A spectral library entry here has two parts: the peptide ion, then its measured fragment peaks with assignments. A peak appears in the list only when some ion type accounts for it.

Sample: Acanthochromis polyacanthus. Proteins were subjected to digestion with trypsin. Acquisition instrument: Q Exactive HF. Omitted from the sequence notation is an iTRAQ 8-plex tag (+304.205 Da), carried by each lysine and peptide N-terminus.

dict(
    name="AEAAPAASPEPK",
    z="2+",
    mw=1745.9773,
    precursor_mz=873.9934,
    mz_values=[141.102, 169.097, 227.103, 305.211, 327.165, 348.251, 376.247, 451.317, 477.295, 505.289, 530.361, 548.369, 553.260, 576.328, 619.372, 647.364, 774.463, 787.456, 815.453, 886.496, 955.517, 1100.622, 1199.624, 1242.696],
    intensity_values=[5, 4, 2, 18, 5, 7, 59, 11, 10, 48, 2, 100, 6, 72, 11, 93, 32, 3, 14, 16, 11, 30, 11, 6],
    label=["int(AP-CO)", "int(AP)", "int(PE)", "tag ion", "int(PAAS)", "a1", "b1", "y1", "a2", "b2", "y2-H2O", "y2", "int(PAASPE)", "b3", "a4", "b4", "y4", "a6", "b6", "b7", "b8-H2O", "y8", "b10", "y10"]
)
ID confidence: 0.99

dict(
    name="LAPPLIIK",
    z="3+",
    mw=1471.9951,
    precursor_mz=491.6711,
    mz_values=[183.149, 211.144, 305.210, 308.196, 390.300, 418.294, 451.316, 489.332, 564.400, 586.384, 677.485, 768.528, 790.569, 796.521, 887.624, 909.607],
    intensity_values=[6, 5, 15, 6, 5, 44, 56, 100, 33, 5, 10, 6, 3, 22, 3, 4],
    label=["int(PL-CO)", "int(PL)", "tag ion", "int(PPL)", "a1", "b1", "y1", "b2", "y2", "b3", "y3", "a5", "y4", "b5", "y5", "b6"]
)
ID confidence: 0.99

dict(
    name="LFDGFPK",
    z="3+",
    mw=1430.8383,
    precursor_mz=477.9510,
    mz_values=[274.687, 305.210, 390.302, 418.294, 451.315, 537.368, 548.368, 565.362, 680.389, 737.411],
    intensity_values=[17, 29, 9, 65, 100, 6, 44, 12, 15, 26],
    label=["y2²⁺", "tag ion", "a1", "b1", "y1", "a2", "y2", "b2", "b3", "b4"]
)
ID confidence: 0.99

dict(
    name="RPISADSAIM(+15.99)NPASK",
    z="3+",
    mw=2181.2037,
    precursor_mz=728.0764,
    mz_values=[141.103, 169.097, 212.103, 256.127, 261.126, 262.085, 305.211, 353.722, 375.169, 451.316, 461.309, 472.776, 516.290, 538.349, 542.803, 551.811, 608.354, 609.385, 681.868, 688.427, 706.438, 820.477, 903.518, 944.550, 967.515, 1013.562, 1031.572, 1074.621, 1102.613, 1187.701, 1215.702, 1298.726],
    intensity_values=[25, 18, 7, 5, 8, 21, 18, 9, 6, 39, 15, 8, 15, 64, 9, 18, 8, 33, 6, 3, 100, 23, 15, 22, 8, 6, 10, 23, 56, 16, 16, 3],
    label=["int(PA-CO)", "int(PA)", "int(NP)", "int(PAS)", "int(IM(+15.99))", "int(M(+15.99)N)", "tag ion", "y4²⁺", "int(IM(+15.99)N)", "y1", "b1", "b6²⁺", "b7²⁺", "y2", "b8-H2O²⁺", "b8²⁺", "b9²⁺", "y3", "b10²⁺", "y4-H2O", "y4", "y5", "y6-CH4SO", "b6", "y6", "b7-H2O", "b7", "a8", "b8", "a9", "b9", "b10-CH4SO"]
)
ID confidence: 0.99